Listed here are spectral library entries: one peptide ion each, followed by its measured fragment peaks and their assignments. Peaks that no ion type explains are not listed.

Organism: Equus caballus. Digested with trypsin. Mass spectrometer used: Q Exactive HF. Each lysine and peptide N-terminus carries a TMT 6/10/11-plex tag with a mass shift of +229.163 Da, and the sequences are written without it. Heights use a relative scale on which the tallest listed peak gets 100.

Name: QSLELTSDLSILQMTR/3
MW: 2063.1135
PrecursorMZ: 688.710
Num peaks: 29
158.09 11 y1-17
173.13 16 int SL-28
175.12 42 y1
197.13 11 int LT-18
201.12 21 int SL
215.14 12 int LT
230.17 64 whole tag
242.15 18 int LQ
259.14 16 y2-17
276.17 17 y2
286.10 16 int TSD-18
304.11 15 int TSD
358.23 18 b1
390.18 11 y3-17
407.21 21 y3
445.26 33 b2
530.35 11 a3
535.27 50 y4
558.34 50 b3
648.35 100 y5
761.43 35 y6
800.47 71 b5
848.47 93 y7
901.52 21 b6
961.55 26 y8
1076.58 22 y9
1103.58 52 b8
1163.61 23 y10
1285.69 12 b10-18
Estimated confidence: secure, 99%

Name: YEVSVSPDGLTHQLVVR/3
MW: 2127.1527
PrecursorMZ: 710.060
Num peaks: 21
110.07 100 H immonium
136.08 6 Y immonium
175.12 14 y1
213.09 6 int PD
230.17 47 whole tag
270.11 9 int PDG
376.23 5 y6^2+
486.34 8 y4
522.28 14 b2
614.40 10 y5
621.34 11 b3
690.36 8 b4-18
708.38 21 b4
751.46 11 y6
789.43 5 b5-18
807.45 10 b5
852.50 10 y7
894.48 11 b6
1022.61 7 y9
1137.64 5 y10
1234.69 8 y11
Estimated confidence: secure, 99%

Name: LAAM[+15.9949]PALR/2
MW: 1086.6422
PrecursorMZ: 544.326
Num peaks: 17
158.09 5 y1-17
175.12 24 y1
230.17 21 whole tag
271.18 4 y2-17
315.26 7 a1
343.25 7 b1
414.29 7 b2
439.27 4 y4-17
456.29 7 y4
485.33 12 b3
512.33 100 precursor-64^2+
539.33 3 y5-64
568.37 12 b4-64
610.37 4 y6-64
632.36 5 b4
681.40 13 y7-64
736.45 11 b6-64
Estimated confidence: secure, 99%

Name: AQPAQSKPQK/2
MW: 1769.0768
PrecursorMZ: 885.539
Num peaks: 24
230.17 100 whole tag
273.21 17 a1
301.21 57 b1
376.28 23 y1
401.27 26 a2
429.27 86 b2
569.36 6 a4
585.36 9 b7^2+
597.36 9 b4
601.39 72 y3
671.42 30 y8^2+
725.41 11 b5
726.94 12 y9-17^2+
735.45 7 y9^2+
741.45 13 int PAQSK
812.45 8 b6
877.03 16 precursor-17^2+
958.64 10 y4
1045.68 13 y5
1141.71 8 a7
1169.71 21 b7
1173.73 8 y6
1244.77 7 y7
1341.83 43 y8
Estimated confidence: secure, 99%

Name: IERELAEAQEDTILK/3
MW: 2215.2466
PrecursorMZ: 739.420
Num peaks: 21
230.17 76 whole tag
376.28 90 y1
489.36 100 y2
535.81 29 b7^2+
571.32 19 b8^2+
602.44 22 y3
635.35 36 b9^2+
699.88 20 b10^2+
703.49 38 y4
733.42 13 precursor-18^3+
733.75 23 precursor-17^3+
757.39 74 b11^2+
798.91 24 b12-18^2+
807.91 20 b12^2+
818.52 24 y5
853.50 8 b5-17
924.54 12 b6-17
947.56 13 y6
1053.58 9 b7-17
1070.60 13 b7
1513.77 11 b11
Estimated confidence: secure, 99%